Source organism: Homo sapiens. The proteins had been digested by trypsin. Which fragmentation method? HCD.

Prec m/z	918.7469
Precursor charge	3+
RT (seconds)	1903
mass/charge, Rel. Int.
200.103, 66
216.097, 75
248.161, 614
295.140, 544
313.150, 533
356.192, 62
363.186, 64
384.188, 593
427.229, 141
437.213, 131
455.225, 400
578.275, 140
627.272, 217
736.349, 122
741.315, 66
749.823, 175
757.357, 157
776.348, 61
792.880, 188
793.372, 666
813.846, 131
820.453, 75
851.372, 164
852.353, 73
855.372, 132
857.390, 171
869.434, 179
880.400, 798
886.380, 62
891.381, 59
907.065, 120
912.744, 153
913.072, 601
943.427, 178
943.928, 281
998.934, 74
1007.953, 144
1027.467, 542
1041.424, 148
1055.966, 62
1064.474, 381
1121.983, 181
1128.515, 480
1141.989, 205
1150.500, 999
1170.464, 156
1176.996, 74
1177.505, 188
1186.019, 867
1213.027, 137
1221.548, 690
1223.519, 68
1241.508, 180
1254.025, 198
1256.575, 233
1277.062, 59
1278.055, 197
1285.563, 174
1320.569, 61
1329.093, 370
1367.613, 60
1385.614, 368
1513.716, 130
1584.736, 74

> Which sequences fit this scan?
PSQAAGDNQGDEAKEQTFSGGTSQDTK [high, 99%]

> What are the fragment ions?
1150.500 y22²⁺; 1186.019 y23²⁺; 880.400 y9; 1221.548 y24²⁺; 793.372 y8; 248.161 y2; 913.072 p-NH3³⁺; 384.188 b4; 295.140 b3-H2O; 1027.467 y10; 313.150 b3; 1128.515 y11; 455.225 b5; 1064.474 y20²⁺; 1329.093 y26²⁺; 1385.614 y13; 943.928 y18²⁺ M+1; 1256.575 y12; 627.272 b7; 1141.989 y22-NH3²⁺; 1254.025 b25²⁺; 792.880 y15²⁺; 1177.505 y23-NH3²⁺; 1121.983 y21²⁺; 1241.508 b13; 943.427 y18²⁺; 749.823 b15²⁺; 1285.563 y25²⁺; 857.390 y16²⁺; 851.372 b9-H2O; 757.357 y14²⁺; 1170.464 b12; 912.744 p-H2O³⁺; 1041.424 b11; 427.229 a5; 578.275 y5; 1213.027 y24-NH3²⁺; 855.372 b17-H2O²⁺; 437.213 b5-H2O; 813.846 b16²⁺; 1513.716 y14; 736.349 y7; 216.097 int SQ; 1176.996 y23-H2O²⁺; 998.934 y19-NH3²⁺; 1584.736 y15; 852.353 b9-NH3; 741.315 b8; 200.103 int QA; 363.186 y3; 356.192 a4; 1055.966 y20-NH3²⁺; 776.348 y8-NH3; 1320.569 y26-NH3²⁺; 1367.613 y13-H2O; 1277.062 y25-NH3²⁺

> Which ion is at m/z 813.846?
m/z: 813.846 | Ion: b16²⁺ | Description: the first 16 residues (PSQAAGDNQGDEAKEQ), charge 2+

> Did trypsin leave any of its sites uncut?
n = 1; after K14.

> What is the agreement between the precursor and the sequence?
That is an error of +6.4 ppm, since the calculated m/z is 918.7410.